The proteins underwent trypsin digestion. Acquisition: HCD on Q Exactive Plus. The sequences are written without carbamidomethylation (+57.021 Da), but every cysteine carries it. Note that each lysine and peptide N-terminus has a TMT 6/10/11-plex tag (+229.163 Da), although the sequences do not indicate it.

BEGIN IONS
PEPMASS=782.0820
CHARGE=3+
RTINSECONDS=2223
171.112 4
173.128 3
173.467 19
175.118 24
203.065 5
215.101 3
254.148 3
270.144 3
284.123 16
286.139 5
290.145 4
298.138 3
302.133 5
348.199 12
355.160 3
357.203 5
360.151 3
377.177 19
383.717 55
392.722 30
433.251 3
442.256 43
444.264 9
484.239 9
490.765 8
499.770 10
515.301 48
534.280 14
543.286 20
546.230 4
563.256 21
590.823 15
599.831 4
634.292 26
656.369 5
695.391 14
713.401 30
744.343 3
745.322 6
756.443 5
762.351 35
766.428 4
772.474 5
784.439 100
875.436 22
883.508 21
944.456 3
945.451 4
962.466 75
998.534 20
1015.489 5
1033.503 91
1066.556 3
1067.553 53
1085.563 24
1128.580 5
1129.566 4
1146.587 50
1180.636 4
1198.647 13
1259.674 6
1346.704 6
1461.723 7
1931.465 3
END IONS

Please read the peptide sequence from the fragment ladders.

Precursor m/z = 782.0820, charge = 3+, neutral mass = 2343.224 Da.

y ions in order from the C-terminus, measured from water plus a proton (19.018):
y1 175.118: +156.100 = R
y2 290.145: +115.027 = D
y3 377.177: +87.032 = S
y4 563.256: +186.079 = W
y5 634.292: +71.036 = A
y6 762.351: +128.059 = Q
y7 875.436: +113.085 = L/I
y8 962.466: +87.030 = S
y9 1033.503: +71.037 = A
y10 1146.587: +113.084 = L/I
y11 1259.674: +113.087 = L/I
y12 1346.704: +87.030 = S
y13 1461.723: +115.019 = D
Mass difference, last y ion to MH+: 882.51 = residues left unassigned

b ladder as read from the N-terminus, with a proton (1.007) as the base:
b2 444.264: +443.257 = a mass that would fit D + V, after taking off the terminal +229.16
b3 515.301: +71.037 = A
b5 713.401: +198.100 = a mass that would fit P + T
b6 784.439: +71.038 = A
b7 883.508: +99.069 = V
b8 998.534: +115.026 = D
b9 1085.563: +87.029 = S
b10 1198.647: +113.084 = L/I

Result: {443.257}A{198.100}AVDSLLASLQAWSDR, incomplete where a mass is shown. Each L may be isoleucine.

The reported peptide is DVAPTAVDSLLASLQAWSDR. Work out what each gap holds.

(tmt)-DV weighs 443.258, for the gap of 443.257.
PT weighs 198.100, for the gap of 198.100.
Whole peptide: calculated 2343.227 Da, measured 2343.224.

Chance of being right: 0.99
Interpreted peaks:
int(VA): 171.112
y1+: 175.118
int(DS): 203.065
int(VD): 215.101
int(APT): 270.144
int(VDS-H2O): 284.123
int(AVD): 286.139
y2+: 290.145
int(VDS): 302.133
y3-NH3+: 360.151
y3+: 377.177
b2+: 444.264
int(PTAVD): 484.239
b3+: 515.301
y4-NH3+: 546.230
y4+: 563.256
y5+: 634.292
b5-H2O+: 695.391
b5+: 713.401
y6-H2O+: 744.343
y6-NH3+: 745.322
a6+: 756.443
y6+: 762.351
b6-H2O+: 766.428
b6+: 784.439
y7+: 875.436
b7+: 883.508
y8-H2O+: 944.456
y8+: 962.466
b8+: 998.534
y9-H2O+: 1015.489
y9+: 1033.503
b9-H2O+: 1067.553
b9+: 1085.563
y10-H2O+: 1128.580
y10-NH3+: 1129.566
y10+: 1146.587
b10-H2O+: 1180.636
b10+: 1198.647
y11+: 1259.674
y12+: 1346.704
y13+: 1461.723